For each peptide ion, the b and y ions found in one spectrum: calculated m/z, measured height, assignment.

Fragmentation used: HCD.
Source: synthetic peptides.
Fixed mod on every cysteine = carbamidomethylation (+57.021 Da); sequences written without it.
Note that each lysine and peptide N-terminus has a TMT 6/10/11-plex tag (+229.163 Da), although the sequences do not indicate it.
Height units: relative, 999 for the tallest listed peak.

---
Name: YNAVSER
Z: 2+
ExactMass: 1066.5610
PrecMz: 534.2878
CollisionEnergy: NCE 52
peakList:
  - {peak_mz: 175.119, int: 999, assignment: "y1+"}
  - {peak_mz: 304.162, int: 70, assignment: "y2+"}
  - {peak_mz: 391.194, int: 90, assignment: "y3+"}
  - {peak_mz: 393.234, int: 340, assignment: "b1+"}
  - {peak_mz: 490.262, int: 60, assignment: "y4+"}
  - {peak_mz: 507.276, int: 919, assignment: "b2+"}
  - {peak_mz: 561.299, int: 100, assignment: "y5+"}
  - {peak_mz: 578.314, int: 470, assignment: "b3+"}
  - {peak_mz: 675.342, int: 50, assignment: "y6+"}
  - {peak_mz: 677.382, int: 60, assignment: "b4+"}

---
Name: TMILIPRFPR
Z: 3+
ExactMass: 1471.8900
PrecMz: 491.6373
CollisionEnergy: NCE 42
peakList:
  - {peak_mz: 175.119, int: 290, assignment: "y1+"}
  - {peak_mz: 272.172, int: 140, assignment: "y2+"}
  - {peak_mz: 331.218, int: 160, assignment: "b1+"}
  - {peak_mz: 336.701, int: 150, assignment: "y5++"}
  - {peak_mz: 419.240, int: 150, assignment: "y3+"}
  - {peak_mz: 449.785, int: 40, assignment: "y7++"}
  - {peak_mz: 462.258, int: 739, assignment: "b2+"}
  - {peak_mz: 506.327, int: 50, assignment: "y8++"}
  - {peak_mz: 571.847, int: 100, assignment: "y9++"}
  - {peak_mz: 575.341, int: 999, assignment: "y4+"}
  - {peak_mz: 672.394, int: 150, assignment: "y5+"}
  - {peak_mz: 688.427, int: 420, assignment: "b4+"}
  - {peak_mz: 785.478, int: 40, assignment: "y6+"}
  - {peak_mz: 801.511, int: 30, assignment: "b5+"}
  - {peak_mz: 898.563, int: 70, assignment: "y7+"}

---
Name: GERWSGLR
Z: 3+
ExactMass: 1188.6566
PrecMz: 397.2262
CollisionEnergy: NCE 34
peakList:
  - {peak_mz: 175.119, int: 999, assignment: "y1+"}
  - {peak_mz: 216.632, int: 70, assignment: "y4++"}
  - {peak_mz: 286.671, int: 789, assignment: "b3++"}
  - {peak_mz: 287.192, int: 60, assignment: "b1+"}
  - {peak_mz: 288.203, int: 90, assignment: "y2+"}
  - {peak_mz: 309.672, int: 30, assignment: "y5++"}
  - {peak_mz: 345.224, int: 529, assignment: "y3+"}
  - {peak_mz: 379.711, int: 90, assignment: "b4++"}
  - {peak_mz: 387.722, int: 410, assignment: "y6++"}
  - {peak_mz: 416.234, int: 300, assignment: "b2+"}
  - {peak_mz: 423.227, int: 80, assignment: "b5++"}
  - {peak_mz: 432.257, int: 819, assignment: "y4+"}
  - {peak_mz: 451.738, int: 599, assignment: "b6++"}
  - {peak_mz: 452.243, int: 290, assignment: "y7++"}
  - {peak_mz: 508.280, int: 350, assignment: "b7++"}
  - {peak_mz: 572.335, int: 20, assignment: "b3+"}
  - {peak_mz: 618.336, int: 270, assignment: "y5+"}
  - {peak_mz: 758.415, int: 10, assignment: "b4+"}
  - {peak_mz: 902.468, int: 30, assignment: "b6+"}

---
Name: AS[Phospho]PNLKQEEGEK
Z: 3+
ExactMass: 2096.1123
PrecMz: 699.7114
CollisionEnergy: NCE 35
peakList:
  - {peak_mz: 301.207, int: 190, assignment: "b1+"}
  - {peak_mz: 376.276, int: 360, assignment: "y1+"}
  - {peak_mz: 468.206, int: 200, assignment: "b2+"}
  - {peak_mz: 505.318, int: 30, assignment: "y2+"}
  - {peak_mz: 562.340, int: 170, assignment: "y3+"}
  - {peak_mz: 575.325, int: 70, assignment: "b6++"}
  - {peak_mz: 639.355, int: 20, assignment: "b7++"}
  - {peak_mz: 653.374, int: 90, assignment: "y7++"}
  - {peak_mz: 691.382, int: 210, assignment: "y4+"}
  - {peak_mz: 703.876, int: 40, assignment: "b8++"}
  - {peak_mz: 709.916, int: 100, assignment: "y8++"}
  - {peak_mz: 766.938, int: 40, assignment: "y9++"}
  - {peak_mz: 768.397, int: 40, assignment: "b9++"}
  - {peak_mz: 792.385, int: 40, assignment: "b5+"}
  - {peak_mz: 815.464, int: 999, assignment: "y10++"}
  - {peak_mz: 820.425, int: 100, assignment: "y5+"}
  - {peak_mz: 861.429, int: 20, assignment: "b11++"}
  - {peak_mz: 948.484, int: 100, assignment: "y6+"}

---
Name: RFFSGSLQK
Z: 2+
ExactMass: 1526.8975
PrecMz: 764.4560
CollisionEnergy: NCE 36
peakList:
  - {peak_mz: 376.276, int: 999, assignment: "y1+"}
  - {peak_mz: 386.271, int: 310, assignment: "b1+"}
  - {peak_mz: 504.334, int: 220, assignment: "y2+"}
  - {peak_mz: 533.340, int: 40, assignment: "b2+"}
  - {peak_mz: 576.822, int: 30, assignment: "b8++"}
  - {peak_mz: 617.418, int: 80, assignment: "y3+"}
  - {peak_mz: 704.450, int: 60, assignment: "y4+"}
  - {peak_mz: 761.472, int: 120, assignment: "y5+"}
  - {peak_mz: 848.504, int: 180, assignment: "y6+"}
  - {peak_mz: 911.494, int: 60, assignment: "b6+"}
  - {peak_mz: 995.572, int: 210, assignment: "y7+"}
  - {peak_mz: 1024.578, int: 80, assignment: "b7+"}
  - {peak_mz: 1142.641, int: 360, assignment: "y8+"}
  - {peak_mz: 1152.636, int: 280, assignment: "b8+"}

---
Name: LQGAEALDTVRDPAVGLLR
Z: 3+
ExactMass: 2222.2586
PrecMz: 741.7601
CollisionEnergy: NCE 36
peakList:
  - {peak_mz: 175.119, int: 190, assignment: "y1+"}
  - {peak_mz: 288.203, int: 20, assignment: "y2+"}
  - {peak_mz: 343.254, int: 110, assignment: "b1+"}
  - {peak_mz: 458.309, int: 40, assignment: "y4+"}
  - {peak_mz: 471.313, int: 90, assignment: "b2+"}
  - {peak_mz: 498.801, int: 10, assignment: "y9++"}
  - {peak_mz: 528.334, int: 40, assignment: "b3+"}
  - {peak_mz: 548.335, int: 20, assignment: "y10++"}
  - {peak_mz: 557.377, int: 20, assignment: "y5+"}
  - {peak_mz: 598.859, int: 490, assignment: "y11++"}
  - {peak_mz: 599.371, int: 310, assignment: "b4+"}
  - {peak_mz: 628.414, int: 30, assignment: "y6+"}
  - {peak_mz: 656.373, int: 30, assignment: "y12++"}
  - {peak_mz: 692.393, int: 70, assignment: "b11++"}
  - {peak_mz: 725.467, int: 999, assignment: "y7+"}
  - {peak_mz: 728.414, int: 210, assignment: "b5+"}
  - {peak_mz: 748.433, int: 110, assignment: "y14++"}
  - {peak_mz: 749.907, int: 549, assignment: "b12++"}
  - {peak_mz: 798.433, int: 20, assignment: "b13++"}
  - {peak_mz: 799.451, int: 190, assignment: "b6+"}
  - {peak_mz: 812.954, int: 20, assignment: "y15++"}
  - {peak_mz: 833.952, int: 110, assignment: "b14++"}
  - {peak_mz: 840.494, int: 90, assignment: "y8+"}
  - {peak_mz: 848.473, int: 20, assignment: "y16++"}
  - {peak_mz: 876.984, int: 110, assignment: "y17++"}
  - {peak_mz: 883.486, int: 60, assignment: "b15++"}
  - {peak_mz: 911.997, int: 270, assignment: "b16++"}
  - {peak_mz: 941.013, int: 140, assignment: "y18++"}
  - {peak_mz: 968.539, int: 180, assignment: "b17++"}
  - {peak_mz: 1025.081, int: 110, assignment: "b18++"}
  - {peak_mz: 1027.562, int: 270, assignment: "b8+"}
  - {peak_mz: 1128.610, int: 30, assignment: "b9+"}
  - {peak_mz: 1196.711, int: 20, assignment: "y11+"}
  - {peak_mz: 1227.678, int: 10, assignment: "b10+"}

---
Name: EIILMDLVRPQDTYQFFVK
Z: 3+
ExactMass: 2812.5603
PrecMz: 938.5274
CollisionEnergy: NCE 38
peakList:
  - {peak_mz: 359.213, int: 959, assignment: "b1+"}
  - {peak_mz: 376.276, int: 999, assignment: "y1+"}
  - {peak_mz: 472.297, int: 669, assignment: "b2+"}
  - {peak_mz: 475.344, int: 320, assignment: "y2+"}
  - {peak_mz: 585.381, int: 629, assignment: "b3+"}
  - {peak_mz: 622.413, int: 320, assignment: "y3+"}
  - {peak_mz: 656.897, int: 210, assignment: "b9++"}
  - {peak_mz: 698.465, int: 430, assignment: "b4+"}
  - {peak_mz: 751.398, int: 70, assignment: "y10++"}
  - {peak_mz: 769.481, int: 280, assignment: "y4+"}
  - {peak_mz: 826.966, int: 609, assignment: "b12++"}
  - {peak_mz: 829.505, int: 170, assignment: "b5+"}
  - {peak_mz: 877.490, int: 40, assignment: "b13++"}
  - {peak_mz: 878.983, int: 70, assignment: "y12++"}
  - {peak_mz: 897.540, int: 120, assignment: "y5+"}
  - {peak_mz: 935.525, int: 609, assignment: "y13++"}
  - {peak_mz: 944.532, int: 639, assignment: "b6+"}
  - {peak_mz: 959.021, int: 110, assignment: "b14++"}
  - {peak_mz: 993.038, int: 50, assignment: "y14++"}
  - {peak_mz: 1023.051, int: 170, assignment: "b15++"}
  - {peak_mz: 1057.616, int: 170, assignment: "b7+"}
  - {peak_mz: 1060.603, int: 100, assignment: "y6+"}
  - {peak_mz: 1096.585, int: 230, assignment: "b16++"}
  - {peak_mz: 1115.101, int: 110, assignment: "y16++"}
  - {peak_mz: 1156.685, int: 150, assignment: "b8+"}
  - {peak_mz: 1161.651, int: 290, assignment: "y7+"}
  - {peak_mz: 1170.119, int: 140, assignment: "b17++"}
  - {peak_mz: 1171.643, int: 140, assignment: "y17++"}
  - {peak_mz: 1228.185, int: 170, assignment: "y18++"}
  - {peak_mz: 1276.677, int: 60, assignment: "y8+"}
  - {peak_mz: 1501.789, int: 100, assignment: "y10+"}